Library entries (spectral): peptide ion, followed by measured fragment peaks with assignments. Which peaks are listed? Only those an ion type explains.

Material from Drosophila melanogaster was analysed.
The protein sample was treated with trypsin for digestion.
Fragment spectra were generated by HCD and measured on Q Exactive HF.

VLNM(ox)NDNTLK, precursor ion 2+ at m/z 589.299
185.165 = 1.000 [a2]
965.439 = 0.764 [y8]
86.097 = 0.607 [Imm-L/I]
901.441 = 0.532 [y8-64]
704.358 = 0.344 [y6]
147.113 = 0.324 [y1]
851.396 = 0.297 [y7]
213.159 = 0.271 [b2]
483.223 = 0.207 [y8^2]
948.409 = 0.168 [y8-17]
129.103 = 0.135 [y1-18]
130.087 = 0.133 [y1-17]
262.088 = 0.123 [int NM(ox)]
361.247 = 0.117 [y3]
84.082 = 0.115 [Imm-K-17]
787.398 = 0.114 [y7-64]
475.289 = 0.105 [y4]
260.198 = 0.104 [y2]
539.766 = 0.099 [y9^2]
327.205 = 0.080 [b3]
947.431 = 0.060 [y8-18]
87.056 = 0.050 [Imm-N]
228.135 = 0.048 [int LN]
445.173 = 0.046 [int NDNT]
491.160 = 0.042 [int NM(ox)ND]
Match confidence: almost certain

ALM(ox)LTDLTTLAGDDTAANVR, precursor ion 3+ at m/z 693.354
918.428 = 1.000 [y9]
989.464 = 0.604 [y10]
746.383 = 0.290 [y7]
631.354 = 0.241 [y6]
530.305 = 0.210 [y5]
861.409 = 0.204 [y8]
774.403 = 0.198 [b7]
185.128 = 0.173 [b2]
459.267 = 0.136 [y4]
661.325 = 0.135 [b6]
332.163 = 0.132 [b3]
157.134 = 0.132 [a2]
958.484 = 0.112 [b9-18]
900.421 = 0.090 [y9-18]
857.444 = 0.089 [b8-18]
175.119 = 0.081 [y1]
643.315 = 0.060 [b6-18]
244.093 = 0.051 [int AGD]
546.297 = 0.048 [b5]
971.462 = 0.047 [y10-18]
1203.600 = 0.038 [y12]
728.369 = 0.035 [y7-18]
901.408 = 0.033 [y9-17]
Match confidence: almost certain

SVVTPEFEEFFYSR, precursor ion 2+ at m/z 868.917
1350.604 = 1.000 [y10]
187.108 = 0.283 [b2]
1124.508 = 0.249 [y8]
159.113 = 0.236 [a2]
1451.652 = 0.178 [y11]
286.177 = 0.177 [b3]
201.124 = 0.157 [int VT]
675.806 = 0.151 [y10^2]
977.439 = 0.132 [y7]
1253.547 = 0.113 [y9]
848.394 = 0.103 [y6]
227.103 = 0.098 [int PE]
719.353 = 0.096 [y5]
387.224 = 0.095 [b4]
1550.719 = 0.082 [y12]
199.108 = 0.075 [int TP]
726.329 = 0.050 [y11^2]
572.288 = 0.048 [y4]
120.081 = 0.043 [Imm-F]
374.172 = 0.038 [int PEF]
173.129 = 0.034 [int VT-28]
425.215 = 0.034 [y3]
262.152 = 0.028 [y2]
1235.551 = 0.027 [y9-18]
369.215 = 0.026 [b4-18]
503.218 = 0.025 [int PEFE]
632.259 = 0.024 [int PEFEE]
268.167 = 0.021 [b3-18]
175.120 = 0.020 [y1]
1332.601 = 0.019 [y10-18]
328.151 = 0.019 [int TPE]
1333.577 = 0.019 [y10-17]
779.331 = 0.019 [int PEFEEF]
766.855 = 0.016 [y12-18^2]
1433.638 = 0.016 [y11-18]
136.076 = 0.016 [Imm-Y]
183.112 = 0.015 [int VT-18]
475.221 = 0.013 [int TPEF]
1000.473 = 0.013 [b9-18]
171.114 = 0.012 [int TP-28]
310.142 = 0.012 [int TPE-18]
Match confidence: almost certain

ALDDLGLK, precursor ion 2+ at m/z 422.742
157.134 = 1.000 [a2]
86.097 = 0.891 [Imm-L/I]
660.358 = 0.396 [y6]
430.303 = 0.251 [y4]
185.128 = 0.168 [b2]
317.218 = 0.161 [y3]
401.167 = 0.151 [int DDLG]
147.113 = 0.114 [y1]
171.113 = 0.113 [int LG]
545.331 = 0.094 [y5]
143.118 = 0.091 [int LG-28]
129.103 = 0.075 [y1-18]
201.124 = 0.064 [int LD-28]
84.081 = 0.063 [Imm-K-17]
260.198 = 0.058 [y2]
344.147 = 0.052 [int LDD]
130.087 = 0.041 [y1-17]
229.119 = 0.038 [int LD]
88.040 = 0.024 [Imm-D]
Match confidence: almost certain